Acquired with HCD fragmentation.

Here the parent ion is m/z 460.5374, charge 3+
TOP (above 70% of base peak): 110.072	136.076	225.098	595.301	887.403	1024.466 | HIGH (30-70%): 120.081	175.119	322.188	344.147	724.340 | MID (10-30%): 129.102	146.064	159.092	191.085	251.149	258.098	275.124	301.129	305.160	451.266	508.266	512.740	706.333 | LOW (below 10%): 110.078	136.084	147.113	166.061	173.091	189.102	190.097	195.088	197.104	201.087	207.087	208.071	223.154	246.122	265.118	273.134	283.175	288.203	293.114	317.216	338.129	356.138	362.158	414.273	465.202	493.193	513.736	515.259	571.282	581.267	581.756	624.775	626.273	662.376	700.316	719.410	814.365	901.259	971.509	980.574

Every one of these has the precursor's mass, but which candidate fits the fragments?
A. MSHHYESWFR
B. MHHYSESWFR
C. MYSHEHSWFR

A
Series b and y, matched ions: 12 for A, 6 for B and 5 for C.

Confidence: 99%
Annotated peaks:
110.072: imm H
595.301: y4+
136.076: imm Y
887.403: y6+
225.098: int(SH)
1024.466: y7+
724.340: y5+
175.119: y1+
322.188: y2+
344.147: int(SHH-H2O)
120.081: imm F
508.266: y3+
159.092: imm W
706.333: y5-H2O+
275.124: int(HH)
305.160: y2-NH3+
191.085: a2+
512.740: y7++
301.129: int(HY)
362.158: int(SHH)
273.134: int(HY-CO)
197.104: int(SH-CO)
356.138: b3+
265.118: int(YE-CO)
465.202: a4+
624.775: y9++
338.129: b3-H2O+
581.267: y8++
293.114: int(YE)
207.087: int(SH-H2O)
493.193: b4+
246.122: y3-NH3++